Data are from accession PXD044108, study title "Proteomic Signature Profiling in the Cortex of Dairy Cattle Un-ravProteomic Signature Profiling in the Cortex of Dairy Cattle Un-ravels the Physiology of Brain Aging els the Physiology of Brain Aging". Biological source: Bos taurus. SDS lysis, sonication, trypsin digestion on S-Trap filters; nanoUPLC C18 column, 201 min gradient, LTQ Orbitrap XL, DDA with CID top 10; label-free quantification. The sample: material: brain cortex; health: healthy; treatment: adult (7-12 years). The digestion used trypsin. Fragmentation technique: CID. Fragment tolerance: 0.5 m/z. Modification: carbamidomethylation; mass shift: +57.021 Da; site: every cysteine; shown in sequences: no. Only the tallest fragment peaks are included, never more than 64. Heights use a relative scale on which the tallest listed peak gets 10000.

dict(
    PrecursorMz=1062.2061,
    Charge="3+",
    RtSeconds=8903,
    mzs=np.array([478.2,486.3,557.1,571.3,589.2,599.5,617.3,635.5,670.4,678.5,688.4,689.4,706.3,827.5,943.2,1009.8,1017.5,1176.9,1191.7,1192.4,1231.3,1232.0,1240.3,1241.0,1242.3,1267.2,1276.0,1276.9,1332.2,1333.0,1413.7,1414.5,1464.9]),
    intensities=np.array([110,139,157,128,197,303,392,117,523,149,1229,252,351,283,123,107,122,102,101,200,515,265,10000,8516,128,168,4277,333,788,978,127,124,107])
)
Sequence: GTVTYIAPPGNYDTSDVVLELEFEGIKEK
Match confidence: 60%
Competing matches: none of these (prob. 40%)
Observed mass: 3183.596 Da
Marked peaks:
mz,ion
617.3,b6-H2O
688.4,b7-H2O
689.4,b7-H2O iso1
706.3,b7
1231.3,y22-H2O 2+
1240.3,y22 2+
1276.0,y23 2+
1332.2,y24 2+